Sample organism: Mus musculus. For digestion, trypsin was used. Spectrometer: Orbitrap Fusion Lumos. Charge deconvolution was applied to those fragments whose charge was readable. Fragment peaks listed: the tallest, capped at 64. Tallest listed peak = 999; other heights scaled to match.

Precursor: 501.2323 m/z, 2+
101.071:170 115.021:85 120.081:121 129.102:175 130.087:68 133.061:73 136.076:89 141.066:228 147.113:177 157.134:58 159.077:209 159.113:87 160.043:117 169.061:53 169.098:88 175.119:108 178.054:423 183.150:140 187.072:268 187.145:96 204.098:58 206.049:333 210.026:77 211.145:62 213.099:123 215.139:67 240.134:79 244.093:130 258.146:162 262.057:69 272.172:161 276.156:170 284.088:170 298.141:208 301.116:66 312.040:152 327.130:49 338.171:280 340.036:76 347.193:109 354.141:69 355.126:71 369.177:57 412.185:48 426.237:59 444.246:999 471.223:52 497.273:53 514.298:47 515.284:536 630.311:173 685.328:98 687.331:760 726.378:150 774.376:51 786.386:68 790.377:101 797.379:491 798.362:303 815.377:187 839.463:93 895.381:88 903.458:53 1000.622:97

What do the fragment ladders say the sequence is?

The precursor ion at m/z 501.2323 carries charge 2+, so its neutral mass is 1000.450 Da.

y series read C-terminus first; origin at water plus a proton (19.018):
y1 147.113: +128.095 = K
y2 276.156: +129.043 = E
y3 347.193: +71.037 = A
y4 444.246: +97.053 = P
y5 515.284: +71.038 = A
y6 630.311: +115.027 = D
y7 687.331: +57.020 = G
Going from the last y ion to the whole peptide (MH+): 314.13 = a gap that fits Q + W (order open)

These steps get as far as [gap 314.13]GDAPAEK, leaving the gaps open.

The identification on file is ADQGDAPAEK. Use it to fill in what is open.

ADQ weighs 314.123, for the gap of 314.13.
Total: 1000.446 Da calculated, 1000.450 Da from the precursor.

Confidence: almost certain, 99%
Annotated peaks:
147.11	y1
276.16	y2
347.19	y3
444.25	y4
515.28	y5
258.15	y5^2
630.31	y6
687.33	y7
187.07	b2
129.10	y1-H2O
130.09	y1-NH3
426.24	y4-H2O
497.27	y5-H2O
797.38	y8-H2O
798.36	y8-NH3
169.06	b2-H2O
354.14	b4-H2O
355.13	b4-NH3
159.08	a2
169.10	internal-AP
240.13	internal-APA
244.09	internal-DQ
298.14	internal-PAE
301.12	internal-DQG
369.18	internal-APAE
101.07	imm(Q)